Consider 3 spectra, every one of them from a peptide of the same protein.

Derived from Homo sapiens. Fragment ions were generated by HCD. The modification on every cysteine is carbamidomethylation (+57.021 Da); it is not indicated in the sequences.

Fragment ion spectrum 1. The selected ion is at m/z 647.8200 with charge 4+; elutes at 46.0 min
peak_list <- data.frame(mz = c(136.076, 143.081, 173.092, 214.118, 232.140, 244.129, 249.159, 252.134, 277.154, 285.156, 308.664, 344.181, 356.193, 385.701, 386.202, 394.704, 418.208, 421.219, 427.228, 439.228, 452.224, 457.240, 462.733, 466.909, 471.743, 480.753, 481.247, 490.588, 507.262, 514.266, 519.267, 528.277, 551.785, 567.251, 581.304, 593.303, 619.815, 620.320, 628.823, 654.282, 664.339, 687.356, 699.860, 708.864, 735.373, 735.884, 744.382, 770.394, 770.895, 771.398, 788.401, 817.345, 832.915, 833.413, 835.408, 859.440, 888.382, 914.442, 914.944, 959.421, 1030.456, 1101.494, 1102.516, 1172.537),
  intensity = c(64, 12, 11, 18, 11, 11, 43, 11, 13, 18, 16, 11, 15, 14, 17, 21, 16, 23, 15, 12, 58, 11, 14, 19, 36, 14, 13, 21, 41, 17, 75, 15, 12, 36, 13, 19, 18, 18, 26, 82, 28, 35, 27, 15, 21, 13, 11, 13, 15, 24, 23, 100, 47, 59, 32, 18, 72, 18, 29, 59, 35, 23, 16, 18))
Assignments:
232.140 → y2+
452.224 → y4+
567.251 → y5+
654.282 → y6+
817.345 → y7+
888.382 → y8+
959.421 → y9+
1030.456 → y10+
1101.494 → y11+
1172.537 → y12+
519.267 → b4+
308.664 → b5++
687.356 → b6+
344.181 → b6++
788.401 → b7+
394.704 → b7++
859.440 → b8+
480.753 → b9++
551.785 → b11++
708.864 → b15++
744.382 → b16++
770.394 → b7-H2O+
385.701 → b7-H2O++
421.219 → b8-H2O++
471.743 → b9-H2O++
507.262 → b10-H2O++
593.303 → b12-H2O++
628.823 → b13-H2O++
664.339 → b14-H2O++
699.860 → b15-H2O++
735.373 → b16-H2O++
770.895 → b17-H2O++
143.081 → int. AA
173.092 → int. AT
214.118 → int. AAA
244.129 → int. ATA
285.156 → int. AAAA
136.076 → Imm-Y
771.398 → b17-H2O++ 13C
Match: RYAQPATATAATAAAAAAAAYSDGYGR
Match probability: 99%
Alternatives: none in contention

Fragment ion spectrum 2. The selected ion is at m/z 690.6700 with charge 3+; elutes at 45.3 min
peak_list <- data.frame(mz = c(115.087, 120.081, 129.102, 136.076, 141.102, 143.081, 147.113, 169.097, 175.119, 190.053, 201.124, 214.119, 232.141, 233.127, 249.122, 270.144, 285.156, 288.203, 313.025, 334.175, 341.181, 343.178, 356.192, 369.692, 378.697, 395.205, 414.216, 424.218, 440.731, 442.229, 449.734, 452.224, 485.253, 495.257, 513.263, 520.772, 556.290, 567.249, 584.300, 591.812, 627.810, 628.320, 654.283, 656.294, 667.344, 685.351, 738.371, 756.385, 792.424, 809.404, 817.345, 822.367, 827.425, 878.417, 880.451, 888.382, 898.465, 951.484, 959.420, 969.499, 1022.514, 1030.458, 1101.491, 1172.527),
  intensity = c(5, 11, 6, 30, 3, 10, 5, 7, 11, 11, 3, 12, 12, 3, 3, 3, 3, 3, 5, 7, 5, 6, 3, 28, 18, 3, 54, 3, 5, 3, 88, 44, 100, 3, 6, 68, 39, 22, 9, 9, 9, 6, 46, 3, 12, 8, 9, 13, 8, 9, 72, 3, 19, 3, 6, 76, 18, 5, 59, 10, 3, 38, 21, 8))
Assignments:
175.119 → y1+
232.141 → y2+
395.205 → y3+
452.224 → y4+
567.249 → y5+
654.283 → y6+
817.345 → y7+
888.382 → y8+
959.420 → y9+
1030.458 → y10+
1101.491 → y11+
1172.527 → y12+
169.097 → b2+
270.144 → b3+
341.181 → b4+
442.229 → b5+
513.263 → b6+
584.300 → b7+
685.351 → b8+
756.385 → b9+
827.425 → b10+
898.465 → b11+
969.499 → b12+
424.218 → b5-H2O+
495.257 → b6-H2O+
667.344 → b8-H2O+
738.371 → b9-H2O+
880.451 → b11-H2O+
951.484 → b12-H2O+
141.102 → a2+
115.087 → int. AA-CO
143.081 → int. AA
214.119 → int. AAA
285.156 → int. AAAA
136.076 → Imm-Y
Match: PATATAATAAAAAAAAYSDGYGR
Match probability: 99%
Alternatives: none in contention

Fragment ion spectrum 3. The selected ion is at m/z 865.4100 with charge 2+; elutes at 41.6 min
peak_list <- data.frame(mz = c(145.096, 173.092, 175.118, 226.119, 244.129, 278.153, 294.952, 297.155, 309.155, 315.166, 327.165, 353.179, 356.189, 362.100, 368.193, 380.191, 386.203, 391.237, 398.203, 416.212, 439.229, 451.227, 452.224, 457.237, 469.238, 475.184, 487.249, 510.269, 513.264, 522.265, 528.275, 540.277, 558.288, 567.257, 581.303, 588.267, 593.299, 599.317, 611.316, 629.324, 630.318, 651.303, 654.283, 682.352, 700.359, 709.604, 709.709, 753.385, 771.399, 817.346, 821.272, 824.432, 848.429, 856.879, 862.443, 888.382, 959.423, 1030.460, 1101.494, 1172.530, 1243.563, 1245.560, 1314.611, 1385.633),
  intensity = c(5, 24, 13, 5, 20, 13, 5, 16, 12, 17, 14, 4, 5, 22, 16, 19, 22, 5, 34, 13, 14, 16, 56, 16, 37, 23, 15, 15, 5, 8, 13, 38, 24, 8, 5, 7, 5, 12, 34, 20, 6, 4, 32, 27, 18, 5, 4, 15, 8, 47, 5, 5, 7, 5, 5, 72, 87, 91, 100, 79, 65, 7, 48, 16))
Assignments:
175.118 → y1+
452.224 → y4+
654.283 → y6+
817.346 → y7+
888.382 → y8+
959.423 → y9+
1030.460 → y10+
1101.494 → y11+
1172.530 → y12+
1243.563 → y13+
1314.611 → y14+
1385.633 → y15+
173.092 → b2+
244.129 → b3+
416.212 → b5+
487.249 → b6+
558.288 → b7+
629.324 → b8+
700.359 → b9+
771.399 → b10+
226.119 → b3-H2O+
327.165 → b4-H2O+
398.203 → b5-H2O+
469.238 → b6-H2O+
540.277 → b7-H2O+
611.316 → b8-H2O+
682.352 → b9-H2O+
753.385 → b10-H2O+
824.432 → b11-H2O+
145.096 → a2+
315.166 → int. AATA
Match: TAATAAAAAAAAYSDGYGR
Match probability: 99%
Alternatives: none in contention

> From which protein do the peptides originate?
RNA binding protein fox-1 homolog 2 (RBFOX2, O43251).

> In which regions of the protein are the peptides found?
RYAQPATATAATAAAAAAAAYSDGYGR (329-355), PATATAATAAAAAAAAYSDGYGR (333-355), TAATAAAAAAAAYSDGYGR (337-355).

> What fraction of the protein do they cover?
27 of the 390 residues, or 7%.